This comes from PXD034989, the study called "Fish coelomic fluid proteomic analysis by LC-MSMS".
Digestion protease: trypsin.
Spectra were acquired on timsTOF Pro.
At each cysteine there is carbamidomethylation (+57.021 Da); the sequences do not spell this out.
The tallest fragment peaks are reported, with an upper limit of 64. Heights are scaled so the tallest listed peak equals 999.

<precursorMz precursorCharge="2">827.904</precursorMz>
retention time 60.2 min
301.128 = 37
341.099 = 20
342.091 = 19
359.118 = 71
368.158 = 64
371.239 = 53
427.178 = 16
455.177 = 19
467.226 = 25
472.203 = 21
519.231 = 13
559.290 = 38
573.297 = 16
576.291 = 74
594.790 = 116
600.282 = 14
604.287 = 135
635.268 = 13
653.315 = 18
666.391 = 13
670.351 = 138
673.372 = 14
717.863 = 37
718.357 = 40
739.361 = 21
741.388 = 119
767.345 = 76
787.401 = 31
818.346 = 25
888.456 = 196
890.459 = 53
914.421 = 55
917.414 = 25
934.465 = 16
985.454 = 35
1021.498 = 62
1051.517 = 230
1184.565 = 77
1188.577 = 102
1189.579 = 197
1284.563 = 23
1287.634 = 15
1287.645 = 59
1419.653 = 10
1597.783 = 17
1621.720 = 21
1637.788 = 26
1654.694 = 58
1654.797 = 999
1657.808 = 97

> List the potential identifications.
GYFVHYFAPSDVPR
Confidence: very high

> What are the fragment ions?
{"371.24": "y3", "573.30": "y5", "670.35": "y6", "741.39": "y7", "888.46": "y8", "1051.52": "y9", "1188.58": "y10", "594.79": "y10^2+", "1287.65": "y11", "717.86": "y12^2+", "1597.78": "y13", "368.16": "b3", "467.23": "b4", "604.29": "b5", "767.35": "b6", "914.42": "b7", "985.45": "b8", "1284.56": "b11", "576.29": "a5", "1654.80": "parent", "301.13": "internal HY", "519.23": "internal HYFA"}

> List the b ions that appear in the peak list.
b3, b4, b5, b6, b7, b8 and b11.